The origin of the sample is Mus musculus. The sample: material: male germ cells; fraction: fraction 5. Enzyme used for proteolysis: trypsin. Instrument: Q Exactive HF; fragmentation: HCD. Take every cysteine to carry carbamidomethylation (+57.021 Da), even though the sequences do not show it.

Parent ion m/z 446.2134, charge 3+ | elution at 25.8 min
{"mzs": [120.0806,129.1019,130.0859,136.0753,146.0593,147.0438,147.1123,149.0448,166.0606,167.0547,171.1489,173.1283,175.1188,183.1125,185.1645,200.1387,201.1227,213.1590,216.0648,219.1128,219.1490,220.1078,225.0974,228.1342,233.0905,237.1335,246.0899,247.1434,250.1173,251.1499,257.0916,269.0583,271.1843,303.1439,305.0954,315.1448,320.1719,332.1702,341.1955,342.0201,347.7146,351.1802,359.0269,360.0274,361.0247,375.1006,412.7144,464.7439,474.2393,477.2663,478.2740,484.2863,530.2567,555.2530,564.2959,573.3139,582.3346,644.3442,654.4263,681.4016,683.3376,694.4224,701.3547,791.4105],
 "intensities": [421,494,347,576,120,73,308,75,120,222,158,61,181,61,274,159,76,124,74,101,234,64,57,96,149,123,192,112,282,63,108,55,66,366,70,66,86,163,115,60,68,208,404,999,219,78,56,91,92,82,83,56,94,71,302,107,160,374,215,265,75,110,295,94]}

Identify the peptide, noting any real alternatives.
* NYMNIHSSSGVK - confident, 99%

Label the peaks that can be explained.
| m/z | ion |
|---|---|
| 147.1123 | y(1) |
| 477.2663 | y(5) |
| 564.2959 | y(6) |
| 701.3547 | y(7) |
| 351.1802 | y(7)++ |
| 464.7439 | y(9)++ |
| 129.1019 | y(1)-H2O |
| 130.0859 | y(1)-NH3 |
| 683.3376 | y(7)-H2O |
| 250.1173 | a(2) |
| 136.0753 | immonium Y |

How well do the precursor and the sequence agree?
Taking 446.2153 as the calculated m/z, the error equals -4.3 ppm.